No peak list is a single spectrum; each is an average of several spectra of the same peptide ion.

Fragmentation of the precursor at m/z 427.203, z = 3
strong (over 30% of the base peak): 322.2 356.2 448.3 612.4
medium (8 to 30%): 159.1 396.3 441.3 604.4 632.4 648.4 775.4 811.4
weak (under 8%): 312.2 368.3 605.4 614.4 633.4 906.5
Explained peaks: 448.3 -> y4 | 648.4 -> y6 | 811.4 -> y7 | 356.2 -> b3 | 632.4 -> b5 | 906.5 -> y8-H2O | 614.4 -> b5-H2O | 441.3 -> a4 | 604.4 -> a5 | 633.4 -> b5+i
Matches:
1) FAHLYEAGEDK (90%)
PTMs: none | Elemental formula: C58H82N14O19 | Monoisotopic mass: 1278.5881 Da | Share of listed intensity explained: 64% | Order not shown by the fragments: F1-H3, E6-A7, G8-K11

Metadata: Material from Zea mays was analysed. Ion dissociation was performed by HCD. Fragment m/z values are accurate only to about 0.5.